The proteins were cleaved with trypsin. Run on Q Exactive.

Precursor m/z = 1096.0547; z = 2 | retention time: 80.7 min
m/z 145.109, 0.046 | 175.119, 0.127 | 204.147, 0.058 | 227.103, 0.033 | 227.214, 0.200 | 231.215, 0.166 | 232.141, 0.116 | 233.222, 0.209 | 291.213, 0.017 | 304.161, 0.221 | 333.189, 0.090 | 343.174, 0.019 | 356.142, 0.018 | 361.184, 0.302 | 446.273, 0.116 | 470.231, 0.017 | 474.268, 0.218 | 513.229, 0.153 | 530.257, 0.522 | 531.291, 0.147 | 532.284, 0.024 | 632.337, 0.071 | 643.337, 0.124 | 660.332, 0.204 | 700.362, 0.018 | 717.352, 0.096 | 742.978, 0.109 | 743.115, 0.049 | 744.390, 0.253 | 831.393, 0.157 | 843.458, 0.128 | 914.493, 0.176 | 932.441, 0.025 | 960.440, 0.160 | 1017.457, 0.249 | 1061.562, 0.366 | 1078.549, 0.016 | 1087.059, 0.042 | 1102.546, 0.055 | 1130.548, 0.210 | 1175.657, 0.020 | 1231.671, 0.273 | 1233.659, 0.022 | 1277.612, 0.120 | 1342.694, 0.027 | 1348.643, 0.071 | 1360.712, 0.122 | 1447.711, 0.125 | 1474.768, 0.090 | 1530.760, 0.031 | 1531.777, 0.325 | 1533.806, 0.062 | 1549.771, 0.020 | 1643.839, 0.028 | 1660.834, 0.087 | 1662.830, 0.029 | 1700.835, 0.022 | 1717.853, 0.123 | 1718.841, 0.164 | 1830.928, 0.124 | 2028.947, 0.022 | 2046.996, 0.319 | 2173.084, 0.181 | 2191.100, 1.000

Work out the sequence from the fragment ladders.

The uncharged mass of the precursor at m/z 1096.0547 (2+) is 2190.095 Da.

y ions in order from the C-terminus, measured from water plus a proton (19.018):
y1 175.119: +156.101 = R
y2 304.161: +129.042 = E
y4 530.257: +226.096 = tentatively E + P, order unknown
y5 643.337: +113.080 = L/I
y6 744.390: +101.053 = T
y7 843.458: +99.068 = V
y8 914.493: +71.035 = A
y9 1061.562: +147.069 = F
y11 1231.671: +170.109 = tentatively A + V, or G + L/I, order unknown
y12 1360.712: +129.041 = E
y13 1474.768: +114.056 = N
y14 1531.777: +57.009 = G
y15 1660.834: +129.057 = E
y16 1717.853: +57.019 = G
y17 1830.928: +113.075 = L/I
Last y -> MH+ (whole peptide): 360.17 = tentatively D + T, or E + S, after taking off the terminal +144.10, order unknown

Take a proton (1.007) as the start and read the b series from the N-terminus:
b1 232.141: +231.134 = S with the terminal +144.10
b2 361.184: +129.043 = E
b3 474.268: +113.084 = L/I
b4 531.291: +57.023 = G
b5 660.332: +129.041 = E
b6 717.352: +57.020 = G
b7 831.393: +114.041 = N
b8 960.440: +129.047 = E
b9 1017.457: +57.017 = G
b10 1130.548: +113.091 = L/I
b11 1277.612: +147.064 = F
b12 1348.643: +71.031 = A
b13 1447.711: +99.068 = V

Putting the steps together: [iTRAQ4plex]-SELGEGNEGLFAVTL<gap 226.096>ER. This is not a full sequence. Any L could be I.

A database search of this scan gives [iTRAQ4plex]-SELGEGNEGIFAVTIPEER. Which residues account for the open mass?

PE accounts for the 226.096 gap (calc. 226.095).
Its calculated mass is 2190.093 Da, and the precursor gives 2190.095.

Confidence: near certain, 99%
Interpreted peaks: y1 at 175.119 | y2 at 304.161 | y4 at 530.257 | y5 at 643.337 | y6 at 744.390 | y7 at 843.458 | y8 at 914.493 | y9 at 1061.562 | y11 at 1231.671 | y12 at 1360.712 | y13 at 1474.768 | y14 at 1531.777 | y15 at 1660.834 | y16 at 1717.853 | y17 at 1830.928 | b1 at 232.141 | b2 at 361.184 | b3 at 474.268 | b4 at 531.291 | b5 at 660.332 | b6 at 717.352 | b7 at 831.393 | b8 at 960.440 | b9 at 1017.457 | b10 at 1130.548 | b11 at 1277.612 | b12 at 1348.643 | b13 at 1447.711 | y4-NH3 at 513.229 | y12-H2O at 1342.694 | b2-H2O at 343.174 | b14-H2O at 1530.760 | b15-H2O at 1643.839 | a1 at 204.147 | a2 at 333.189 | a3 at 446.273 | a5 at 632.337 | a8 at 932.441 | a10 at 1102.546 | parent-H2O++ at 1087.059 | parent at 2191.100 | internal PE at 227.103 | whole tag at 145.109